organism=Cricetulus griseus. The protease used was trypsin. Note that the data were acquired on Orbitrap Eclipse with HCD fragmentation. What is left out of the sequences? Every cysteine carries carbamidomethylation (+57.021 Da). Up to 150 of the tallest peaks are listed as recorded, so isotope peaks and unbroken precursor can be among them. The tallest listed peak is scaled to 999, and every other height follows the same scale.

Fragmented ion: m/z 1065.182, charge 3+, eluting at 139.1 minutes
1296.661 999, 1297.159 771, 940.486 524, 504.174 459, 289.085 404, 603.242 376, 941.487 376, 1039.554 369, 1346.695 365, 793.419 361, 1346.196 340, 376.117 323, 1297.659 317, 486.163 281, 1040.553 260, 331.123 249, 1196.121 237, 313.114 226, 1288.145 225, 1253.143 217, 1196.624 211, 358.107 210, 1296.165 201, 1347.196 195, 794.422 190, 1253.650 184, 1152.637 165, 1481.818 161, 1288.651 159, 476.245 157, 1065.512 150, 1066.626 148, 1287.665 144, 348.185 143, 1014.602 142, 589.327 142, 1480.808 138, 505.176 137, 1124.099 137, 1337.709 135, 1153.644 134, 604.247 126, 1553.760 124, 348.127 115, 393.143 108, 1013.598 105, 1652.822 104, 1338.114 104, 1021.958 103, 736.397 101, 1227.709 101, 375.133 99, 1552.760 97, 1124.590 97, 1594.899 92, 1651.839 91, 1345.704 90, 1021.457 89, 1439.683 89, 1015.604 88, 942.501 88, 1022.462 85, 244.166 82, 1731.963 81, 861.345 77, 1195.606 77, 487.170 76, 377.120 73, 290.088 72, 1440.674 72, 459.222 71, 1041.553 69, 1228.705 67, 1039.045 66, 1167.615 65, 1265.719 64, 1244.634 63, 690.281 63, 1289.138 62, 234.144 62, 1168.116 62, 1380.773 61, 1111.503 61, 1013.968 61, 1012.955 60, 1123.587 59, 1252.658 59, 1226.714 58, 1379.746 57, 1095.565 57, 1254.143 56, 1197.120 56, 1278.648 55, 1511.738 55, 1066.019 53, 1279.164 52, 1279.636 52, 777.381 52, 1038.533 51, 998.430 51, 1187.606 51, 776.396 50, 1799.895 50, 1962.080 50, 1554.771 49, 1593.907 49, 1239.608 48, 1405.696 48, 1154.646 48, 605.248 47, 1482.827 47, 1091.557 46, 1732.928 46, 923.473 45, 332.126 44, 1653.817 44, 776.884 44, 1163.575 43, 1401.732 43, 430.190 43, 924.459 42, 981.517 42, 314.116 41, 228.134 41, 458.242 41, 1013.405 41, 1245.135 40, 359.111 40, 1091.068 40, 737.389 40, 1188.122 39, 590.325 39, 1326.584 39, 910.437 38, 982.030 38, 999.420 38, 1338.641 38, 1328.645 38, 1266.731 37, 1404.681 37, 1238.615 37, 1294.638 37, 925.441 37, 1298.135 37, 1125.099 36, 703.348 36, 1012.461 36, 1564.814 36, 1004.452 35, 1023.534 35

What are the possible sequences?
1. (ac)-MDSQVSNGSGLDTEHITNLLVFGFLQNSK (0.99)

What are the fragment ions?
y2: 234.144
y3: 348.185
y4: 476.245
y5: 589.327
y6: 736.397
y7: 793.419
y8: 940.486
y9: 1039.554
y10: 1152.637
y11: 1265.719
y12: 1379.746
y13: 1480.808
y14: 1593.907
y18²⁺: 1038.533
y20²⁺: 1123.587
y22²⁺: 1195.606
y24²⁺: 1296.165
y25²⁺: 1345.704
b2: 289.085
b3: 376.117
b4: 504.174
b5: 603.242
b6: 690.281
b8: 861.345
b19²⁺: 1021.457
y4-H2O: 458.242
y4-NH3: 459.222
y7-NH3: 776.396
b3-H2O: 358.107
b4-H2O: 486.163
b19-H2O²⁺: 1012.461
b19-NH3²⁺: 1012.955
int(QV): 228.134
int(DSQ-H2O): 313.114
int(DSQ): 331.123
int(DSQV): 430.190
b2 M+1: 290.088
int(DSQ-H2O) M+1: 314.116
int(DSQ) M+1: 332.126
b3-H2O M+1: 359.111
b3 M+1: 377.120
b4-H2O M+1: 487.170
b4 M+1: 505.176
y5 M+1: 590.325
b5 M+1: 604.247
b5 M+2: 605.248
y7 M+1: 794.422
y8 M+1: 941.487
b19²⁺ M+1: 1021.958
b19²⁺ M+2: 1022.462
y9 M+1: 1040.553
y9 M+2: 1041.553
y10 M+1: 1153.644
y10 M+2: 1154.646
y11 M+1: 1266.731
y13 M+1: 1481.818
y13 M+2: 1482.827
y14 M+1: 1594.899

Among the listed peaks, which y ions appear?
y2, y3, y4, y5, y6, y7, y8, y9, y10, y11, y12, y13, y14, y18, y20, y22, y24 and y25.

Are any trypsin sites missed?
No missed cleavages.

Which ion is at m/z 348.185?
The annotation at m/z 348.185 is y3, which stands for the last 3 residues (NSK), charge 1+.

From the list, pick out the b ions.
b2, b3, b4, b5, b6, b8 and b19.